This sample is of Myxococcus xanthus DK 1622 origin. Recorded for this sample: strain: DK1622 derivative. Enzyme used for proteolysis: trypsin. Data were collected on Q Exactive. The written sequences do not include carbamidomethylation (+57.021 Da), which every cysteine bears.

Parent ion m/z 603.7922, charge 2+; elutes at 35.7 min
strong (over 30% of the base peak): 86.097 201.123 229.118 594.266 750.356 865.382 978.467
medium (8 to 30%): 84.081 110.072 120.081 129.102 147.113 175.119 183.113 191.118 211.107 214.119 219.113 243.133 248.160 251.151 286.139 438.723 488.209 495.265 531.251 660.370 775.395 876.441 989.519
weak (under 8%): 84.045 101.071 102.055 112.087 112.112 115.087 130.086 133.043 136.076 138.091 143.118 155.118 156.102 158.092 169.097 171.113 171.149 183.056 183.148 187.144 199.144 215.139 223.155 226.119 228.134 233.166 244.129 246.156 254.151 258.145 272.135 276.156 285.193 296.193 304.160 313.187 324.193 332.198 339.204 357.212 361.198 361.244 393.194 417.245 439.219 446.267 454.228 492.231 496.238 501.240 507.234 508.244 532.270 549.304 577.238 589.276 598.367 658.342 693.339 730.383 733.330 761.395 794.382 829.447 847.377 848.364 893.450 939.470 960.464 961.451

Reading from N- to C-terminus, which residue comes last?
Arginine (R).

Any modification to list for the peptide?
No modifications to list.

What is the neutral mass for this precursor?
Computed: 1205.570 Da. Method: (m/z − 1.00728) × 2.

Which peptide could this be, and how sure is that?
#1 EVLDGVSNSMR [very strong]

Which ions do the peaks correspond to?
175.12 y1 +R
393.19 y3 +SM
507.23 y4 +N
594.27 y5 +S
693.34 y6 +V
750.36 y7 +G
865.38 y8 +D
978.47 y9 +L
229.12 b2 +EV
158.09 y1-17
577.24 y5-17
733.33 y7-17
847.38 y8-18
848.36 y8-17
960.46 y9-18
211.11 b2-18
324.19 b3-18
439.22 b4-18
496.24 b5-18
102.06 a1
201.12 a2
226.12 int. GVS-18
244.13 int. GVS
286.14 int. LDG
84.05 imm(E-18)
86.10 imm(L/I)
112.09 imm(R-17)
Probable second peptide in the scan: AFITDKDLER [z=2] - b2 219.11, y2 304.16, b3 332.20, y3 417.25, y4 532.27, y5 660.37, y6 775.40, y7 876.44